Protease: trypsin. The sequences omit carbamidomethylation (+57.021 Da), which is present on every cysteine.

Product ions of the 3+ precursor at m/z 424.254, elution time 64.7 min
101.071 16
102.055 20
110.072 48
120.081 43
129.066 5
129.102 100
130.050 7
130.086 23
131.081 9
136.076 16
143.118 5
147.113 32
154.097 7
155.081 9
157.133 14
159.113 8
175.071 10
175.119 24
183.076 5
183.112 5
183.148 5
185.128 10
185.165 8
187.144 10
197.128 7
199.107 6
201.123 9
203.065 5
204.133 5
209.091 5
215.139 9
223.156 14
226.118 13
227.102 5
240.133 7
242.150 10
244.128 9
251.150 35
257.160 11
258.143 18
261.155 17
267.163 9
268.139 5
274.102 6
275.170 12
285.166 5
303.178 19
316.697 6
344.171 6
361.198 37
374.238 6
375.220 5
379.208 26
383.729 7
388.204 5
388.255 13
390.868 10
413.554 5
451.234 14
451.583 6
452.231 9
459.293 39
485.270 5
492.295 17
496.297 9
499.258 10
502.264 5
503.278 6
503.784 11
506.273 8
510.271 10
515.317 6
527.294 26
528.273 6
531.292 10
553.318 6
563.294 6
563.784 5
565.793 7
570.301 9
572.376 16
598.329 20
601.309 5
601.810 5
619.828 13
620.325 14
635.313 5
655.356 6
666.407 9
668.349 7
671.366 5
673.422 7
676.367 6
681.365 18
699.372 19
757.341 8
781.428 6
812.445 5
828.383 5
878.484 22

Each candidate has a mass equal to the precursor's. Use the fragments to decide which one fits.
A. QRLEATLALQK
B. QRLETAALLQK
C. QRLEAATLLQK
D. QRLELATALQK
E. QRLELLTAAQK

Answer: A
Matches (b and y ions) = 10 for A, 7 for B, 7 for C, 6 for D and 4 for E.

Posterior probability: 0.99
Peak labels: [(101.071, "a1"), (102.055, "Imm-E"), (129.102, "y1-H2O"), (130.086, "y1-NH3"), (147.113, "y1"), (257.160, "y2-H2O"), (258.143, "y2-NH3"), (268.139, "b2-NH3"), (275.170, "y2"), (285.166, "b2"), (388.255, "y3"), (459.293, "y4"), (510.271, "b4-NH3"), (527.294, "b4"), (572.376, "y5"), (598.329, "b5"), (673.422, "y6"), (681.365, "b6-H2O"), (699.372, "b6")]